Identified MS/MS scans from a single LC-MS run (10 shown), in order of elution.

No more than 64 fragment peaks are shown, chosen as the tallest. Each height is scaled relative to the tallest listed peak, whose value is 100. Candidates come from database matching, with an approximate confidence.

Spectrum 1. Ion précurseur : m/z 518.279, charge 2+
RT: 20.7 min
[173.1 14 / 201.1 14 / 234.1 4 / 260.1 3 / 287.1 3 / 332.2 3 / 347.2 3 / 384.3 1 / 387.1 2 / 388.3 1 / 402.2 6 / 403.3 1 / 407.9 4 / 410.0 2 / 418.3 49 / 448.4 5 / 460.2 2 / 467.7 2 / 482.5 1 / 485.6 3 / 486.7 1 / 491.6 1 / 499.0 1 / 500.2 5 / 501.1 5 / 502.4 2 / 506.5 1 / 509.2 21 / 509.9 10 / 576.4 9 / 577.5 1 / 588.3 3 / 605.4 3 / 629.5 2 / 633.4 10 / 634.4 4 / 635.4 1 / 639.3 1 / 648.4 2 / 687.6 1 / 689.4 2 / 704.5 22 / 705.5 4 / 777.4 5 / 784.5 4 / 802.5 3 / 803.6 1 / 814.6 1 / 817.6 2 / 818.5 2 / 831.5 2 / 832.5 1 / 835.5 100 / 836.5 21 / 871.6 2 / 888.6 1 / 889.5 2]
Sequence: TVMQQTLSK, 99%
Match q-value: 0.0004; Residues whose order the peaks leave open: T1-V2
Fragment ions:
173.1 → a2
201.1 → b2
234.1 → y2
332.2 → b3
347.2 → y3
418.3 → y7 2+
448.4 → y4
460.2 → b4
509.2 → p-H2O 2+
576.4 → y5
577.5 → y5 isotope
588.3 → b5
704.5 → y6
705.5 → y6 isotope
784.5 → b7-H2O
802.5 → b7
803.6 → b7 isotope
835.5 → y7
836.5 → y7 isotope
889.5 → b8

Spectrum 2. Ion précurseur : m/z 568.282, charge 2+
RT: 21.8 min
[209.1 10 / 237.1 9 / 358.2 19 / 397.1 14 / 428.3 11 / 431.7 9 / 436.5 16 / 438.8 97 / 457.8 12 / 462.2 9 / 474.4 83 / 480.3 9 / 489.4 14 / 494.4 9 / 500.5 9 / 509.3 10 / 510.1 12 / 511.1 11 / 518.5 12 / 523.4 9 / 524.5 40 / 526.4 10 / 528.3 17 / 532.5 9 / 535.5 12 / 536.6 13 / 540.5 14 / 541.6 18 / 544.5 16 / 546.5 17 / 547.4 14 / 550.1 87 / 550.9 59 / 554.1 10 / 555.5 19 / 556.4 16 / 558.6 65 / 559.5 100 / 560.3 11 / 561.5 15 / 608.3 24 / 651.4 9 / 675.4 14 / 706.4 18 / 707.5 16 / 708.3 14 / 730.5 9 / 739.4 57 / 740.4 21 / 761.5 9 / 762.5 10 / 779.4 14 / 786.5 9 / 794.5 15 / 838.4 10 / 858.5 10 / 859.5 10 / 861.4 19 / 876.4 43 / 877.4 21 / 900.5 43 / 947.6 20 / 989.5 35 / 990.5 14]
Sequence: STAHMNSFIK, 99%
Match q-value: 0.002; Residues whose order the peaks leave open: S1-T2, S7-I9
Fragment ions:
397.1 → b4
438.8 → y7 2+ or b8 2+
474.4 → y8 2+
494.4 → y4
528.3 → b5
559.5 → p-H2O 2+
608.3 → y5
739.4 → y6
740.4 → y6 isotope
876.4 → y7
877.4 → y7 isotope
947.6 → y8
989.5 → b9
990.5 → b9 isotope

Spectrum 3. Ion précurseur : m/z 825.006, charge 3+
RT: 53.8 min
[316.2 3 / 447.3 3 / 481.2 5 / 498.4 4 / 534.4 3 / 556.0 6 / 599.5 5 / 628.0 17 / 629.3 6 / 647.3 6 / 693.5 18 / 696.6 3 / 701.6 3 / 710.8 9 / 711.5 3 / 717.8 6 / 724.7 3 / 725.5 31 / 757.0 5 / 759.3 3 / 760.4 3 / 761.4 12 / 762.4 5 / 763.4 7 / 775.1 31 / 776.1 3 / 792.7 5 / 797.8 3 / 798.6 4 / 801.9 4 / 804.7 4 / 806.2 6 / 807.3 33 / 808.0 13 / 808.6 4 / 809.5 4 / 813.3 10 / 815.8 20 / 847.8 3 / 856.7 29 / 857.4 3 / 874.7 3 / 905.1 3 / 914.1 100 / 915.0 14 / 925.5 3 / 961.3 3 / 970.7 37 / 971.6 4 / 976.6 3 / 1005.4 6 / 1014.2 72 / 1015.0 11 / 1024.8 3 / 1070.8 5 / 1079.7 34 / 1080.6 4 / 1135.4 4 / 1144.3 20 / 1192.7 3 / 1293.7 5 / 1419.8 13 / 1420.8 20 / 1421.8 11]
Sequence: GEEMSIDYYMGSPMASEGHPER, 99%
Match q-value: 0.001; Residues whose order the peaks leave open: G1-E2, S12-R22
Fragment ions:
316.2 → b3
447.3 → b4
534.4 → b5
599.5 → y11 2+
628.0 → y12 2+
629.3 → b6-H2O
647.3 → b6
693.5 → y13 2+
775.1 → y14 2+
856.7 → y15 2+
914.1 → y16 2+
925.5 → b8
970.7 → y17 2+
1014.2 → y18 2+
1079.7 → y19 2+
1144.3 → y20 2+

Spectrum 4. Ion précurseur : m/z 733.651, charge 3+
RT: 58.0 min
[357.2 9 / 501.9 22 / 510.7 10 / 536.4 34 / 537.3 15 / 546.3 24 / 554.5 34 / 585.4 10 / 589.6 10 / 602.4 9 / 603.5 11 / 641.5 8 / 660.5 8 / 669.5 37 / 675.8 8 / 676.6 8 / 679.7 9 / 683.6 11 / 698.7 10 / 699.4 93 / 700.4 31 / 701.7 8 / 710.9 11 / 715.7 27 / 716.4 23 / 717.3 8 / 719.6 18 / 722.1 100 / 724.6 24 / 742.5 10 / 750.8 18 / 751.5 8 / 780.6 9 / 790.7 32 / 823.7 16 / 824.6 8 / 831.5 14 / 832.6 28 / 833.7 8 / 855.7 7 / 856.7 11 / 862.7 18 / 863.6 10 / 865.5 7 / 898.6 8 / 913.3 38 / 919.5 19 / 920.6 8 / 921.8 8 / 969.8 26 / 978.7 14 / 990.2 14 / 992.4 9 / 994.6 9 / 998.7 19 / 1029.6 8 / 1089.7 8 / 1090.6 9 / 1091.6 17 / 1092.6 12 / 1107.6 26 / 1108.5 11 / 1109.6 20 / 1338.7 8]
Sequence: SGVLNMNDYDGNGYYFNAGK, 99%
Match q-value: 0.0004; Residues whose order the peaks leave open: S1-V3, N5-M6, G11-N12, F16-A18, G19-K20
Fragment ions:
357.2 → b4
536.4 → y5
537.3 → y5 isotope
585.4 → b6-NH3
602.4 → b6
603.5 → y11 2+
660.5 → b13-H2O 2+
669.5 → b13 2+
699.4 → y6
700.4 → y6 isotope
716.4 → b7
717.3 → b7 isotope
742.5 → y13 2+
831.5 → b8
832.6 → b15 2+
919.5 → y8
920.6 → y8 isotope
978.7 → y17 2+
994.6 → b9
998.7 → b18 2+
1090.6 → y10
1109.6 → b10

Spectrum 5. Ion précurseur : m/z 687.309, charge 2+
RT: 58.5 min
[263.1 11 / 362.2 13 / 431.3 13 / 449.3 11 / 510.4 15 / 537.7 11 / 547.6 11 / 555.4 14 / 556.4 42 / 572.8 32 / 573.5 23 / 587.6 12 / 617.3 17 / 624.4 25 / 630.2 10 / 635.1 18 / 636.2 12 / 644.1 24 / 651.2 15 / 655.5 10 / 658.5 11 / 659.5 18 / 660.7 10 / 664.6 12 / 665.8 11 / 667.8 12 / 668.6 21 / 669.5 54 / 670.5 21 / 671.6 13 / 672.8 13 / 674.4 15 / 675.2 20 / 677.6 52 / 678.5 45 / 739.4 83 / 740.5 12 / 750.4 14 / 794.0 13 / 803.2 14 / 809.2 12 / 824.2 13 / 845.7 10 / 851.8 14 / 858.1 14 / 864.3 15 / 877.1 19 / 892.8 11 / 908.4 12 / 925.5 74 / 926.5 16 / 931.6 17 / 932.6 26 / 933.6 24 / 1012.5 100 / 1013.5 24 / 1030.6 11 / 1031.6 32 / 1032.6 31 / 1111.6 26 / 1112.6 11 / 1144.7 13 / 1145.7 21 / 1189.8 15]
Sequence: FDVSWDNSFTR, 99%
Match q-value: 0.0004; Residues whose order the peaks leave open: F1-D2, S8-R11
Fragment ions:
263.1 → b2
362.2 → b3
431.3 → b4-H2O
449.3 → b4
510.4 → y4
556.4 → y9 2+
617.3 → b5-H2O
624.4 → y5
739.4 → y6
740.5 → y6 isotope
750.4 → b6
925.5 → y7
926.5 → y7 isotope
1012.5 → y8
1013.5 → y8 isotope
1111.6 → y9
1112.6 → y9 isotope

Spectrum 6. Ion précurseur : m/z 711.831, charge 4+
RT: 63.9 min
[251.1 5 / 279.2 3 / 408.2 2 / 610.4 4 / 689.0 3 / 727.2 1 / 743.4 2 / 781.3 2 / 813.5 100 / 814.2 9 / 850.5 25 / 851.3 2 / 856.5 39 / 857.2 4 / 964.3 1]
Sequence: DYEPLYHPDYVFDQVEQADKTGSK, 90%
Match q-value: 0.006; Residues whose order the peaks leave open: D1-Y2, P4-L5, H7-K24
Fragment ions:
251.1 → a2
279.2 → b2
408.2 → b3
689.0 → y18 3+
743.4 → y19 3+
781.3 → b6
813.5 → y21 3+
850.5 → y22-NH3 3+ or y22-H2O 3+
856.5 → y22 3+

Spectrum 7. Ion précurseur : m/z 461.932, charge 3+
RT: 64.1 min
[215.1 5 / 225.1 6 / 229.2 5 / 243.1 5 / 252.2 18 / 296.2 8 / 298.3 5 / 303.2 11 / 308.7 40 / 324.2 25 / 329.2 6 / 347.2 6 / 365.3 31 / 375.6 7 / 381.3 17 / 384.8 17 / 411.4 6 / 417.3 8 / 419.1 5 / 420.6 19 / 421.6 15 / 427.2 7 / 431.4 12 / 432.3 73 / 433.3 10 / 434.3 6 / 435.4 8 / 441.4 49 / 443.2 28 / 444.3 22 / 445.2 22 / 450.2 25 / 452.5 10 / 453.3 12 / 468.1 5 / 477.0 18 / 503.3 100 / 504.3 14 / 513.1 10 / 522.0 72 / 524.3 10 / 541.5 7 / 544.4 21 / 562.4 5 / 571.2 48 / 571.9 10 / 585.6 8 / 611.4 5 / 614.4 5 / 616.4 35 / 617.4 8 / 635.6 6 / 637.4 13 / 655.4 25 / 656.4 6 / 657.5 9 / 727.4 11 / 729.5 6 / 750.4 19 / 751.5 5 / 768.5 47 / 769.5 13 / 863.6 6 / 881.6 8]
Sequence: ELVEALLIAEQR, 99%
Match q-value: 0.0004; Residues whose order the peaks leave open: E1-L2, E4-L6, Q11-R12
Fragment ions:
225.1 → b2-H2O
243.1 → b2
252.2 → y4 2+
303.2 → y2
308.7 → y5 2+
324.2 → b3-H2O
365.3 → y6 2+
384.8 → b7 2+
432.3 → y3
433.3 → y3 isotope
441.4 → b8 2+
453.3 → b4-H2O
477.0 → b9 2+
503.3 → y4
504.3 → y4 isotope
522.0 → y9 2+
524.3 → b5-H2O
541.5 → b10 2+
562.4 → y10-H2O 2+
571.2 → y10 2+
616.4 → y5
617.4 → y5 isotope
637.4 → b6-H2O
655.4 → b6
656.4 → b6 isotope
729.5 → y6
768.5 → b7
769.5 → b7 isotope
863.6 → b8-H2O
881.6 → b8

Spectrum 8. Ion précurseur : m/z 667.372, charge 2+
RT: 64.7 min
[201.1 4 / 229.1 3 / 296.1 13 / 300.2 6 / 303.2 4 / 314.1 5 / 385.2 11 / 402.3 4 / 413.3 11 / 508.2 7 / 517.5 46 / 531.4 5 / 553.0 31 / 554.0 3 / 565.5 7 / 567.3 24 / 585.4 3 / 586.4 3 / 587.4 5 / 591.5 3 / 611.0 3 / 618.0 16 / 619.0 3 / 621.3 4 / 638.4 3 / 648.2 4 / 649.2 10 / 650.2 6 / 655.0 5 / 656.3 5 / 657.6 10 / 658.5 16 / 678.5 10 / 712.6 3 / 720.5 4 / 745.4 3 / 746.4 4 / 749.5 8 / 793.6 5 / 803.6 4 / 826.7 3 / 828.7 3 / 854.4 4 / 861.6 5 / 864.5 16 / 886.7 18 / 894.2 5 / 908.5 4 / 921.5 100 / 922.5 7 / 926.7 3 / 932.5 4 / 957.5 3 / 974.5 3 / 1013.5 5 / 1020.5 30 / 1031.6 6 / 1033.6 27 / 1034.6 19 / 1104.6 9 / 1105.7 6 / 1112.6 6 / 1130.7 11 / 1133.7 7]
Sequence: LSLVGDAFEVVGK, 99%
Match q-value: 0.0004; Residues whose order the peaks leave open: G12-K13
Fragment ions:
201.1 → b2
296.1 → b3-H2O
303.2 → y3
314.1 → b3
385.2 → y4-NH3 or a4
402.3 → y4
413.3 → b4
531.4 → y5
567.3 → b6-H2O or y11 2+
585.4 → b6
611.0 → y12 2+
638.4 → b7-H2O
656.3 → b7
658.5 → p-H2O 2+
678.5 → y6
749.5 → y7
864.5 → y8
921.5 → y9
922.5 → y9 isotope
932.5 → b9
1013.5 → b10-H2O
1020.5 → y10
1031.6 → b10
1112.6 → b11-H2O
1130.7 → b11
1133.7 → y11

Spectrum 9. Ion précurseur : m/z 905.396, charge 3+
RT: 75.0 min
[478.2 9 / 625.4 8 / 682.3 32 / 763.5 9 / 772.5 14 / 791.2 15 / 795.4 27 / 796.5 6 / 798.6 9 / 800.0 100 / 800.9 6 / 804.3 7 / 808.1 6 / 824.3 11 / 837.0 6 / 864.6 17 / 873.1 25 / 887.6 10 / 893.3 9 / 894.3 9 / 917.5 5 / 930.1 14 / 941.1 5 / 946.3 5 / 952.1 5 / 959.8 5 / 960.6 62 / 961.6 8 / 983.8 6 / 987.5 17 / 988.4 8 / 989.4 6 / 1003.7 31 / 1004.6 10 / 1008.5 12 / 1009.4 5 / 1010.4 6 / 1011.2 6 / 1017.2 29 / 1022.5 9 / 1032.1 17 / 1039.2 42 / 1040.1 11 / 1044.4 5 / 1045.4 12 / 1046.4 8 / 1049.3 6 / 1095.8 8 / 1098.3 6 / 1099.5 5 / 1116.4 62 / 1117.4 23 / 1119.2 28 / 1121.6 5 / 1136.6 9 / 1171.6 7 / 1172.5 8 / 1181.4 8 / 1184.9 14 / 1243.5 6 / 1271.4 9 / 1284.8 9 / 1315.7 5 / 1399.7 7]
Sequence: VM(ox)ADDFEYEPWGSYNVIGFMAEK, 99%
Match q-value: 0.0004; Residues whose order the peaks leave open: V1-F6, P10-W11, G12-S13, N15-V16, A21-E22
Fragment ions:
478.2 → y4
625.4 → y5
682.3 → y6
763.5 → b13-H2O 2+
772.5 → b13 2+
795.4 → y7
796.5 → y7 isotope
800.0 → y14 2+
824.3 → b7
864.6 → y15 2+
960.6 → b16 2+
987.5 → b8
988.4 → b8 isotope
1008.5 → y9
1009.4 → y9 isotope
1010.4 → y17 2+
1017.2 → b17 2+
1045.4 → b18 2+
1098.3 → b9-H2O
1099.5 → b9-H2O isotope
1116.4 → b9
1117.4 → b9 isotope
1119.2 → b19 2+
1171.6 → y10
1184.9 → b20 2+
1284.8 → b22 2+
1315.7 → y12
1399.7 → b11

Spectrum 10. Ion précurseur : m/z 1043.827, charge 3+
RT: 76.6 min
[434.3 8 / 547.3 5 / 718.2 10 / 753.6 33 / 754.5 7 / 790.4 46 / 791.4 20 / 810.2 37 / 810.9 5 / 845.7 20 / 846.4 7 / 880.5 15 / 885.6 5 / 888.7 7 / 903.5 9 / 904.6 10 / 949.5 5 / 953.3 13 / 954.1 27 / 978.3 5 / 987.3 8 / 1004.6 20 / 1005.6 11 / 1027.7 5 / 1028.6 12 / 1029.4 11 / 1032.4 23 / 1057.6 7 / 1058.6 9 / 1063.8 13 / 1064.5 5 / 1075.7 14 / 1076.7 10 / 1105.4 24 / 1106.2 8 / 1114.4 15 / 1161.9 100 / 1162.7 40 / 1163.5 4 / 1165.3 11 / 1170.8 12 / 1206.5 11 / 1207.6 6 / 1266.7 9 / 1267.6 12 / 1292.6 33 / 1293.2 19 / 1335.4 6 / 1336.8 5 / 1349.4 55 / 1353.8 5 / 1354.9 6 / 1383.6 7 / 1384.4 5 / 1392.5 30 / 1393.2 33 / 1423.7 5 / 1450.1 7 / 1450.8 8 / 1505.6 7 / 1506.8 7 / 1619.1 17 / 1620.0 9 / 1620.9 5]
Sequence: MGPGIMNTFTDTPAAIASFMATLNEISDGR, 90%
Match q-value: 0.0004; Residues whose order the peaks leave open: M1-F9, T10-T12, P13-A14, N24-E25, D28-R30
Fragment ions:
434.3 → y4
547.3 → y5
718.2 → b14 2+
753.6 → b15 2+
790.4 → y7
791.4 → y7 isotope
810.2 → b16 2+
845.7 → b17 2+
885.6 → y8-H2O
903.5 → y8
949.5 → b9
1004.6 → y9
1005.6 → y9 isotope
1032.4 → b10-H2O or y20-NH3 2+
1057.6 → y10-H2O
1058.6 → y10-NH3
1063.8 → b21 2+
1075.7 → y10
1076.7 → y10 isotope
1105.4 → b22-H2O 2+
1114.4 → b22 2+
1161.9 → b23-H2O 2+
1170.8 → b23 2+
1206.5 → y11
1207.6 → y11 isotope
1266.7 → b12
1292.6 → b25 2+
1336.8 → y12-NH3
1353.8 → y12
1392.5 → b27 2+
1423.7 → y13-NH3
1505.6 → b15
1619.1 → b16
1620.0 → b16 isotope

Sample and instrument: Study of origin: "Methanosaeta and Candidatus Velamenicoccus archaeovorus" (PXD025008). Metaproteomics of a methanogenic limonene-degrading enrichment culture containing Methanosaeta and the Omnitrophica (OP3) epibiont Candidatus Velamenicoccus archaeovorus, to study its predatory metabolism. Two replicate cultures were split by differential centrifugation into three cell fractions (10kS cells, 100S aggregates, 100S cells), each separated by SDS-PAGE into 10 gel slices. The digest was prepared with trypsin. Spectra were recorded on LTQ Orbitrap Velos using CID fragmentation. Fragments were measured at unit resolution, so match them within 0.5 m/z.